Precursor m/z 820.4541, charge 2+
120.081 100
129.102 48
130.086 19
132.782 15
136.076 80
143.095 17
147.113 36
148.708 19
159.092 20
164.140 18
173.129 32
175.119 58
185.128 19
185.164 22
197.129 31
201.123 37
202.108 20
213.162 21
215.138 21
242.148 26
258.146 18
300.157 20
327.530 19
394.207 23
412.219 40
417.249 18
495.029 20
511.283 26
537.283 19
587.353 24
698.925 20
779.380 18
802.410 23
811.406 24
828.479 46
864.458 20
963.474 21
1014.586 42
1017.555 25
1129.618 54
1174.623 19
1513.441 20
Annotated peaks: 175.119: y1; 1129.618: y10; 828.479: y7; 1014.586: y9; 412.219: b4; 197.129: b2; 511.283: b5; 587.353: y5; 394.207: b4-H2O; 417.249: y3
Interpretation: (+26)-LGTNVDSVLQAVIER (90%)
Modifications: an acetaldehyde adduct on the N-terminus | Calculated monoisotopic mass: 1638.8941 Da | Mass error: -0.3 ppm | Cleavages seen: 8 of 14 | Organism: Mus musculus | Observed mass: 1638.894 Da

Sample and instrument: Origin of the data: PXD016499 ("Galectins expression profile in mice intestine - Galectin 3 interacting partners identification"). The sample was obtained from Mus musculus. Sample details: strain: C57BL/6; material: jejunum enterocytes. Peptides were generated by digestion with trypsin. Fragmentation by HCD.